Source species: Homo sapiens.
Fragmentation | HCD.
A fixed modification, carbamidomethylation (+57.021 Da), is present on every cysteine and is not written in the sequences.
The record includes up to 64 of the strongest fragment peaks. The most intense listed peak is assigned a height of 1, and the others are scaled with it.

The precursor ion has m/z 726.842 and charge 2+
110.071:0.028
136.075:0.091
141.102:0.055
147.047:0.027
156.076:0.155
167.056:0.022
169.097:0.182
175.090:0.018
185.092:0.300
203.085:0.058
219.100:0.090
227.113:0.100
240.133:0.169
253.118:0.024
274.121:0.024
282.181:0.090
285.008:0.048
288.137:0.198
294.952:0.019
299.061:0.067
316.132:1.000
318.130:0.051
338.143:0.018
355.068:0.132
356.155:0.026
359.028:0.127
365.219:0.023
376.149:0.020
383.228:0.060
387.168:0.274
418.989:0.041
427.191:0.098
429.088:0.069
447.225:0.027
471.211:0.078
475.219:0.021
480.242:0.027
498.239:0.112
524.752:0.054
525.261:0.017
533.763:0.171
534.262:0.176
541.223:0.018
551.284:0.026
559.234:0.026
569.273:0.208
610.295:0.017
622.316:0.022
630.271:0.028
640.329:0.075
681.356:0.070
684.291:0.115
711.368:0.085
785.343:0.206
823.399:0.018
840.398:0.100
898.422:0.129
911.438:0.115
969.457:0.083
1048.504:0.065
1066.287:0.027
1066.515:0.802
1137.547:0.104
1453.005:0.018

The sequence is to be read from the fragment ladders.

From precursor m/z 726.842 and charge 2+, the neutral mass comes to 1451.669 Da.

Reading the y ions from the C-terminus, with water plus a proton (19.018) as the start:
y1 156.076: +137.058 = H
y2 227.113: +71.037 = A
y3 356.155: +129.042 = E
y4 427.191: +71.036 = A
y6 569.273: +142.082 = a gap consistent with A + A
y7 684.291: +115.018 = D
y8 785.343: +101.052 = T
y9 898.422: +113.079 = L/I
y10 969.457: +71.035 = A
y11 1066.515: +97.058 = P
y12 1137.547: +71.032 = A
Step from the last y ion to MH+: 315.13 = possibly E + W (order not shown)

b ions in order from the N-terminus, measured from a proton (1.007):
b2 185.092: +184.085 = possibly P + S (order not shown)
b3 316.132: +131.040 = M
b4 387.168: +71.036 = A

These singly charged ions give only part of the sequence: <gap 184.085>MAPALTD<gap 142.082>AEAH. L = Leu or Ile.

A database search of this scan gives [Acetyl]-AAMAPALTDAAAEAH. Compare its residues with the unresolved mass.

[Acetyl]-AA weighs 184.085, for the gap of 184.085.
AA weighs 142.074, for the gap of 142.082.
Total: 1451.671 Da calculated, 1451.669 Da from the precursor.

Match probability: 99%
Ion assignments:
H immonium	110.071
internal AP-CO	141.102
y1	156.076
internal AP	169.097
internal AM-CO	175.090
b2	185.092
internal AM	203.085
y2	227.113
internal APA	240.133
internal AMA	274.121
internal PAL	282.181
a3	288.137
b3	316.132
y3-H2O	338.143
y3	356.155
internal PALT	383.228
b4	387.168
y4	427.191
y11-H2O^2	524.752
y11^2	533.763
y11^2 iso1	534.262
y6	569.273
y7	684.291
y8	785.343
y9	898.422
y10	969.457
y11-H2O	1048.504
y11	1066.515
y12	1137.547